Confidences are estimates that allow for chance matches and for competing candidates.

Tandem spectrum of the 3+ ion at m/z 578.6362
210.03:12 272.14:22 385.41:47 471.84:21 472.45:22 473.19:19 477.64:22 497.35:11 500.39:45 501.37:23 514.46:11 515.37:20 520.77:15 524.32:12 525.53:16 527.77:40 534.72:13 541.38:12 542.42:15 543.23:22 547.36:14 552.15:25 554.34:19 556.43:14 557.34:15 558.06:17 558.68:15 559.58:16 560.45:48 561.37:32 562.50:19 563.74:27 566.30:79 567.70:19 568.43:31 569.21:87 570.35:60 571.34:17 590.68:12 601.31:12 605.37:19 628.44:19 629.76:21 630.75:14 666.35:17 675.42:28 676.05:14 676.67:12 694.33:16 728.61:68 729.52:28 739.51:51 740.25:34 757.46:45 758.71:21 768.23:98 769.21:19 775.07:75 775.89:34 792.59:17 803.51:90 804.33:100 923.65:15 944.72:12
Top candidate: KAFEEE(+57.02)SVEKDIPR, 0.40; alternatively KAFE(+57.02)EESVEKDIPR, 0.20; alternatively (+57.02)-KAFEEESVEKDIPR, 0.10; alternatively KAFEE(+57.02)ESVEKDIPR, 0.10
The peaks do not settle the modification site.
Source protein: Chitinase-like protein 3 (Chil3, O35744); Location: 164-177; Species: Mus musculus
Fragment matches, assuming the first:
768.23 → y12++
803.51 → y13++
385.41 → y3+
500.39 → y4+
757.46 → y6+
675.42 → b11++
272.14 → y2+
472.45 → y8++
629.76 → y10++
605.37 → b5+
628.44 → y5+
694.33 → y11++

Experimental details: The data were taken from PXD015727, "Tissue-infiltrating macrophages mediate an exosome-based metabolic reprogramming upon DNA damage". Sample origin: Mus musculus. Sample details: run type: fraction series; material: bone marrow-derived macrophage conditioned medium; medium: serum-free medium; time: 24 hours culture; extract: SDS-PAGE gel slices, in-gel trypsin digest. Digestion: trypsin. Instrument of acquisition: LTQ Orbitrap. Expect fragment mass errors of up to 0.5 m/z.